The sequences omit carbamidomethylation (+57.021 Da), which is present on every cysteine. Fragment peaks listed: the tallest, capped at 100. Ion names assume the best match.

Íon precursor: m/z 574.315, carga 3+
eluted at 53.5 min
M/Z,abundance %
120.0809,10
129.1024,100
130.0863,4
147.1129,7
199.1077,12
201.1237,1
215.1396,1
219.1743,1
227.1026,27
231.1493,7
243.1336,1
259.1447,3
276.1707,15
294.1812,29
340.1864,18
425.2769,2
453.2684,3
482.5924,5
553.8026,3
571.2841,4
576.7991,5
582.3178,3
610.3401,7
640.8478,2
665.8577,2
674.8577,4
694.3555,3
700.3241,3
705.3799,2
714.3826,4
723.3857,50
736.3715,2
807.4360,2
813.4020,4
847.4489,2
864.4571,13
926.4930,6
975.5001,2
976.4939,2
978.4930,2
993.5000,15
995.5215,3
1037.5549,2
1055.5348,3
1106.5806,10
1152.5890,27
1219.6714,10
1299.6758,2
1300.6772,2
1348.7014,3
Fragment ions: 120.0809 (imm. F), 129.1024 (y1-H2O), 130.0863 (y1-NH3), 147.1129 (y1), 199.1077 (internal PE-CO), 215.1396 (internal EL-CO), 227.1026 (internal PE), 243.1336 (internal EL), 259.1447 (b2-NH3), 276.1707 (b2), 294.1812 (y2), 340.1864 (internal PEL), 453.2684 (internal PELL), 482.5924 (y12+++), 553.8026 (y9++), 582.3178 (internal PELLE), 610.3401 (y10++), 665.8577 (y11-H2O++), 674.8577 (y11++), 694.3555 (y5), 705.3799 (b12-H2O++), 714.3826 (b12++), 723.3857 (y12++), 807.4360 (y6), 864.4571 (y7), 975.5001 (y8-H2O), 993.5000 (y8), 1106.5806 (y9), 1219.6714 (y10), 1348.7014 (y11)
First choice: FKPELLEGIREDFK [99%]
Molecular formula: C80H125N19O23
Theoretical neutral mass: 1719.9196 Da
Matched intensity: 82%
Protein match: Xaa-Arg dipeptidase (PM20D2, Q8IYS1)
Taxon: Homo sapiens

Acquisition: The sample is from Homo sapiens. These are HCD spectra.